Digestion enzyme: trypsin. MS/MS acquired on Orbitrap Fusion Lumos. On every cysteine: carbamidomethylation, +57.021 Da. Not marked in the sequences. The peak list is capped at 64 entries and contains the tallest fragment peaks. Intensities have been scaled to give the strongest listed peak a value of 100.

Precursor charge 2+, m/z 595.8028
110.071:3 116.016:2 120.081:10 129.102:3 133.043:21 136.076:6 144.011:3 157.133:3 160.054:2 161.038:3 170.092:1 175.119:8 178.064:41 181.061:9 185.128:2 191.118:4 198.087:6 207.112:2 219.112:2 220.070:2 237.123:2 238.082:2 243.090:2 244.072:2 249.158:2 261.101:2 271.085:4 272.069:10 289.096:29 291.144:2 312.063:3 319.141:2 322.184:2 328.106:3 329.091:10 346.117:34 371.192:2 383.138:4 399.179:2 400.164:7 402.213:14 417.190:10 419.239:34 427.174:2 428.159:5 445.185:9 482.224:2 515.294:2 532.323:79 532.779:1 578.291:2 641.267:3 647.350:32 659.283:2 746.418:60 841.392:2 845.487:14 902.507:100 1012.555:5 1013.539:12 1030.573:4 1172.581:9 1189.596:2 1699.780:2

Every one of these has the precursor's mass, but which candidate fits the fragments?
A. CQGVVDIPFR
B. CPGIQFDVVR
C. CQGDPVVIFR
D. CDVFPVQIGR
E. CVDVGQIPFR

A: CQGVVDIPFR.

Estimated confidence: very high
Peak labels:
m/z 902.51: y8
m/z 532.32: y4
m/z 746.42: y6
m/z 419.24: y3
m/z 346.12: b3
m/z 647.35: y5
m/z 289.10: b2
m/z 133.04: a1
m/z 402.21: y3-17
m/z 845.49: y7
m/z 1013.54: y9-17
m/z 272.07: b2-17
m/z 120.08: F immonium
m/z 329.09: b3-17
m/z 417.19: a4
m/z 445.19: b4
m/z 175.12: y1
m/z 428.16: b4-17
m/z 1012.56: y9-18
m/z 1030.57: y9
m/z 271.09: b2-18
m/z 641.27: b6-18
m/z 328.11: b3-18
m/z 371.19: int(GVVD)
m/z 515.29: y4-17
m/z 322.18: y2
m/z 659.28: b6
m/z 261.10: a2
m/z 427.17: b4-18